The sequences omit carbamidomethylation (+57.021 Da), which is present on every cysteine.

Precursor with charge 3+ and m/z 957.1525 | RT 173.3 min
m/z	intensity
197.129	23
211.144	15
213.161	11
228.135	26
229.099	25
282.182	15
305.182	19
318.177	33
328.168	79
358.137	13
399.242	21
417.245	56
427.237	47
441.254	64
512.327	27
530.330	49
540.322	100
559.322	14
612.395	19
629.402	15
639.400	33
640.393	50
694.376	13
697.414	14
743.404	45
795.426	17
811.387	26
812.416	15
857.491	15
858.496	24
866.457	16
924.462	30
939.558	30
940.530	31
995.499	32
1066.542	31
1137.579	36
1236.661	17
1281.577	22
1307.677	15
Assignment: LHSICEAIAGNDPLAAVAAEATEFLTGK [90%]
From protein: Regulatory protein, IclR family (Rmet_2600, Q1LK49); Residues: 69-96; Taxon: Cupriavidus metallidurans; Stretches of unproven order: L1-I8, G10-A15, A16-V17, A19-E20, E23-L25, T26-K28
Explained peaks: 282.182 int(PLA), 305.182 y(3)+, 358.137 int(AGND), 694.376 y(6)+, 795.426 y(7)+, 866.457 y(8)+, 924.462 b(8)+, 995.499 b(9)+, 1066.542 y(10)+, 1137.579 y(11)+, 1307.677 y(13)+

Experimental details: Sample source (organism): Cupriavidus metallidurans CH34. Sample conditions: medium: Tris-buffered mineral salt medium with sodium gluconate. Proteins were proteolysed with trypsin. How were the spectra acquired? On Orbitrap Exploris 480, using HCD.